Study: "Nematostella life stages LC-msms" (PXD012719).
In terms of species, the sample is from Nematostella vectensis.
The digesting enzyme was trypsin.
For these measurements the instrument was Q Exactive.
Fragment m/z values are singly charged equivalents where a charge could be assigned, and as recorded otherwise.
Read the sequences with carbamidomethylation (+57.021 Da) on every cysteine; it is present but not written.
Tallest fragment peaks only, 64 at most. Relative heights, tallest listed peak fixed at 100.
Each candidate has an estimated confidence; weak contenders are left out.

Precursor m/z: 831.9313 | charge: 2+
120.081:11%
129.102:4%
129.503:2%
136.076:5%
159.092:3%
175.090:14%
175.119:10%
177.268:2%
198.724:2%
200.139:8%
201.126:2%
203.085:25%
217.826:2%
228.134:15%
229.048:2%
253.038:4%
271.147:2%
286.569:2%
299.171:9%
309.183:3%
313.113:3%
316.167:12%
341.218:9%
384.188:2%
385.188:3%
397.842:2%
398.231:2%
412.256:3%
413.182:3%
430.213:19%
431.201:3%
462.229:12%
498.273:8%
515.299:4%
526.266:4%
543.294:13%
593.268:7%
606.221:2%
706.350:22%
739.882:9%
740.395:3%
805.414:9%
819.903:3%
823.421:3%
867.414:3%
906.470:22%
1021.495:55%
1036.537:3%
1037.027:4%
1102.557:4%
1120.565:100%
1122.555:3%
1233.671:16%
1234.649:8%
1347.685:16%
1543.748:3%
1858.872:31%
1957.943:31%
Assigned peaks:
mz,ion
1120.565,y10
1021.495,y9
203.085,b2
906.470,y8
706.350,y6
430.213,b4
1347.685,y12
228.134,int LN
175.090,a2
543.294,b5
462.229,y4
316.167,b3
175.119,y1
299.171,int ALN
341.218,int LNI
805.414,y7
200.139,int LN-CO
593.268,y5
515.299,a5
1102.557,y10-H2O
526.266,b5-NH3
413.182,b4-NH3
823.421,parent-NH3++
412.256,int ALNI
Match: MALNIVDTVLMSAER
Confidence in the match: very high, 99%
PTMs: none
Chemical formula: C70H123N19O23S2
Calculated monoisotopic mass: 1661.8481 Da
Mass error: -0.0 ppm
Intensity explained: 68%
Backbone bonds with an ion: 11 of 14
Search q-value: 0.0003
Taxon: Nematostella vectensis
Observed mass: 1661.848 Da
Stretches of unproven order: M1-A2, S12-E14